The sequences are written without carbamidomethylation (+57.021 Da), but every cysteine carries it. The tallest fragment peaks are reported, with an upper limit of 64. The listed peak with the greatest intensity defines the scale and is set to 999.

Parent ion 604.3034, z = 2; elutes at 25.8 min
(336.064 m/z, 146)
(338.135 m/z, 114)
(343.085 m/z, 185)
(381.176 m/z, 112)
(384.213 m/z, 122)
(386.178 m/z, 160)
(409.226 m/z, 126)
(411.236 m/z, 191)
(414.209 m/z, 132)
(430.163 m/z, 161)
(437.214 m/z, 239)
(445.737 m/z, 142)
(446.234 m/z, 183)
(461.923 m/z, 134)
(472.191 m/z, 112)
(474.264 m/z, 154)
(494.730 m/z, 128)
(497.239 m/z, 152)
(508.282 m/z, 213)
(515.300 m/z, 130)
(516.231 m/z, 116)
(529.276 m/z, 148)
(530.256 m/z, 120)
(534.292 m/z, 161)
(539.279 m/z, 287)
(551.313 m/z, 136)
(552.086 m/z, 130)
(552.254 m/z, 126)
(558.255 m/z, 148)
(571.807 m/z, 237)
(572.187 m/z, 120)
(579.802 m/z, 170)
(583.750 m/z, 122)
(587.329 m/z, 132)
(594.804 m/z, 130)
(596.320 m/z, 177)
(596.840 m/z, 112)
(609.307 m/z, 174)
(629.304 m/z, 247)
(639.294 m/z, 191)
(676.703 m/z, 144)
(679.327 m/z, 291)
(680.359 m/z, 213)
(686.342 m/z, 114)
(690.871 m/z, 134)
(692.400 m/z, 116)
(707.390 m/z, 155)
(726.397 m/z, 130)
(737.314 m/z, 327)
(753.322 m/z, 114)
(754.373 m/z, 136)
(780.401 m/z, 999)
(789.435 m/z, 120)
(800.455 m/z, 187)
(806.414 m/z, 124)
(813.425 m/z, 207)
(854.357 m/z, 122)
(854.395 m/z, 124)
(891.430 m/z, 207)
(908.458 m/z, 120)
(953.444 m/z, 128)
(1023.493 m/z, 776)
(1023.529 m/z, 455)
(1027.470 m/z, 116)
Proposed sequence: ALDQTGNVDFK (probable)
Formula: C52H82N14O19
Theoretical neutral mass: 1206.5881 Da
Error: +3.5 ppm
Matched intensity: 20%
Species: Arabidopsis thaliana
Precursor neutral mass: 1206.592 Da
Order not shown by the fragments: A1-L2, T5-N7, V8-K11
Fragment matches: 508.282 [y4], 780.401 [y7], 891.430 [y8-NH3], 908.458 [y8], 1023.493 [y9]

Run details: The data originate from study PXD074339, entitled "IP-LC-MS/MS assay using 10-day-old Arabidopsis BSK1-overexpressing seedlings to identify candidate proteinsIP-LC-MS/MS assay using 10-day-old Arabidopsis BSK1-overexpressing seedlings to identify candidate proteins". The sample was prepared from Arabidopsis thaliana. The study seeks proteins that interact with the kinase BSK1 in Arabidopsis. Experimental condition: material: seedlings; time: 10 days; extract: anti-GFP immunoprecipitation. Proteins were digested with trypsin. The spectra come from timsTOF Pro, and fragmentation was by CID.